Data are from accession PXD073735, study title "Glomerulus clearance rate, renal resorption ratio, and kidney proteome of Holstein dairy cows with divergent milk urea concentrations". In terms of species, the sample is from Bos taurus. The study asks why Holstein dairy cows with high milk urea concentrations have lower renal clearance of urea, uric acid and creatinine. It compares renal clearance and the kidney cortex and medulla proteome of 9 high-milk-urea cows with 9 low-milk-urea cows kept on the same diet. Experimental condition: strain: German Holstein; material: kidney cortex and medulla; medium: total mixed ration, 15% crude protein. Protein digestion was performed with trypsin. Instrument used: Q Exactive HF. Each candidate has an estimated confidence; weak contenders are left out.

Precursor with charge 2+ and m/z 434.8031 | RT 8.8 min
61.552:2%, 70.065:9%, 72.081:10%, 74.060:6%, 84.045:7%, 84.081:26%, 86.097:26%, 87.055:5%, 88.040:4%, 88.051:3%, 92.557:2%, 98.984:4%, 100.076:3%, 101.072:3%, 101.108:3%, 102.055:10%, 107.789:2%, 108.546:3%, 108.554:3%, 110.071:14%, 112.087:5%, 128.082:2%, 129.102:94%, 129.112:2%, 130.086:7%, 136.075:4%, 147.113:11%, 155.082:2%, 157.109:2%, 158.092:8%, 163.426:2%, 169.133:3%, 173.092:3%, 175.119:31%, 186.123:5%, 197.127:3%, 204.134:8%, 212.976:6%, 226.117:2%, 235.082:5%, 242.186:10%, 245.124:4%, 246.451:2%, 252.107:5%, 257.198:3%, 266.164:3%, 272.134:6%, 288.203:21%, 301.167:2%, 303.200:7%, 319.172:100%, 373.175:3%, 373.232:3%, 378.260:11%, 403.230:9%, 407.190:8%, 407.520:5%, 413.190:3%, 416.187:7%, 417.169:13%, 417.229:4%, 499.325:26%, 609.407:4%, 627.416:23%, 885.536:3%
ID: LKKPVVGK (99%)
Formula: C41H77N11O9
Mass error: +1.2 ppm
Share of listed intensity explained: 43%
Stretches of unproven order: P4-V5
Ion assignments: 147.113 y1 +K | 204.134 y2 +G | 303.200 y3 +V | 499.325 y5 +PV | 627.416 y6 +K | 378.260 y7 2+ +K | 242.186 b2 +LK | 129.102 y1-H2O | 130.086 y1-NH3 | 186.123 y2-H2O | 70.065 imm(P) | 72.081 imm(V) | 84.081 imm(K-NH3) | 86.097 imm(L/I) | 101.108 imm(K)